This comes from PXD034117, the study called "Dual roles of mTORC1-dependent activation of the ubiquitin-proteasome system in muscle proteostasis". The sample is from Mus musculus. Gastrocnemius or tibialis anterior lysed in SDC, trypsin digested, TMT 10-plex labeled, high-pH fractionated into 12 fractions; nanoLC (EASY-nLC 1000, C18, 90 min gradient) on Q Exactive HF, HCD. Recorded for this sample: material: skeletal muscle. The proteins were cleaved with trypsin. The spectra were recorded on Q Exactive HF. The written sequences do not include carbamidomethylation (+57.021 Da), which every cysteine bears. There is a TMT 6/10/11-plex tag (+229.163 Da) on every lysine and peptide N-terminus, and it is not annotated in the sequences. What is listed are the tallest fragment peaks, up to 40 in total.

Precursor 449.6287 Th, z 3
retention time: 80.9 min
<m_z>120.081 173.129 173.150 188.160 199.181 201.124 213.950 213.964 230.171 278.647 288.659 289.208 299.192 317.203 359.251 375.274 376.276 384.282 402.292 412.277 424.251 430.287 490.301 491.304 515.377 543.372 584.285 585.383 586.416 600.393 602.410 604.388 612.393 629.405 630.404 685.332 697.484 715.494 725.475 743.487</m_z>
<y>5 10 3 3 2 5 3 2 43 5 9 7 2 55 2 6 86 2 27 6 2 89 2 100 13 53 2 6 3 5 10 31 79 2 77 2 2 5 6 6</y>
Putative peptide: SIISLLDK
Reliability: confident
Theoretical neutral mass: 1345.8586 Da
Error: +4.2 ppm
Bond coverage: 7 of 7
Ion assignments:
376.28  y1+
491.30  y2+
604.39  y3+
317.20  b1+
430.29  b2+
543.37  b3+
630.40  b4+
743.49  b5+
359.25  y1-NH3+
412.28  b2-H2O+
612.39  b4-H2O+
725.48  b5-H2O+
289.21  a1+
402.29  a2+
515.38  a3+
602.41  a4+
715.49  a5+
173.13  internal IS-CO
201.12  internal IS
230.17  whole tag